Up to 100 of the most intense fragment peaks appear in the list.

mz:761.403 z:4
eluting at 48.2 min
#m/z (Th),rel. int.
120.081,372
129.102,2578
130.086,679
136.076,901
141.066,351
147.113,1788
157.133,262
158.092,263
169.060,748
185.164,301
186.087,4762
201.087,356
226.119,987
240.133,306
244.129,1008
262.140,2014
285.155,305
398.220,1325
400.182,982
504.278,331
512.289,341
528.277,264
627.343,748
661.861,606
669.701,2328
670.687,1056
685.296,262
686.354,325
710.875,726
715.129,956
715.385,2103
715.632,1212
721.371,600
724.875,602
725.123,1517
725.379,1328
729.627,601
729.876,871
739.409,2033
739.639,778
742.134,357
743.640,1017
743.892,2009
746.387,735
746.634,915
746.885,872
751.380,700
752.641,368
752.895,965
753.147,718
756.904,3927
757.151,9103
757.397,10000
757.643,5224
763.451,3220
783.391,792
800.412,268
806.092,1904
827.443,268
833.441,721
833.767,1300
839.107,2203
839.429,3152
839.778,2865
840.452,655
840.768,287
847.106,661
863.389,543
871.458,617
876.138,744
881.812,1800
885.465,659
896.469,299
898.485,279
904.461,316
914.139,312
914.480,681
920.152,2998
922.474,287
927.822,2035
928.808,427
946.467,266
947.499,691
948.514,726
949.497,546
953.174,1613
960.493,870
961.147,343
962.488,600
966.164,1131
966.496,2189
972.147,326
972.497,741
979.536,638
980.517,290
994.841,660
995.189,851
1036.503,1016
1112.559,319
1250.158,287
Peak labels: 147.113 (y1 +K) | 262.140 (y2 +D) | 504.278 (y4 +NK) | 739.409 (y12^2+) | 947.499 (y15^2+ +MRE) | 669.701 (y16^3+ +L) | 806.092 (y19^3+ +FFD) | 839.107 (y20^3+ +V) | 881.812 (y21^3+ +K) | 920.152 (y22^3+ +D) | 953.174 (y23^3+ +V) | 715.129 (y23^4+) | 743.640 (y24^4+ +N) | 186.087 (b2 +AN) | 285.155 (b3 +V) | 400.182 (b4 +D) | 528.277 (b5 +K) | 627.343 (b6 +V) | 1036.503 (b9 +FFD) | 783.391 (b13^2+) | 847.106 (b21^3+) | 927.822 (b23^3+ +NK) | 966.164 (b24^3+ +D) | 129.102 (y1-18) | 130.086 (y1-17) | 244.129 (y2-18) | 169.060 (b2-17) | 904.461 (b8-17) | 158.092 (a2) | 756.904 (p-18^4+) | 757.151 (p-17^4+) | 120.081 (imm F) | 715.385 (y23^4+ isotope) | 715.632 (y23^4+ 2nd isotope) | 743.892 (y24^4+ isotope) | 757.397 (p-17^4+ isotope) | 757.643 (p-17^4+ 2nd isotope) | 966.496 (b24^3+ isotope)
Plausible peptides:
- ANVDKVFFDLMREIRTKKMSENKDK - probable
PTMs: none
Molecular formula: C132H220N38O40S2
Bonds covered: 12 of 24
Protein: Ras-related protein Ral-B (RALB, P11234)
Location: 163-187
Species: Homo sapiens
Measured neutral mass: 3041.583 Da
Order not fixed by the main ion series: F7-D9, M11-E13, I14-E21, N22-K23

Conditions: The biological material was derived from Homo sapiens. The protease used was trypsin. Fragmentation was carried out by HCD.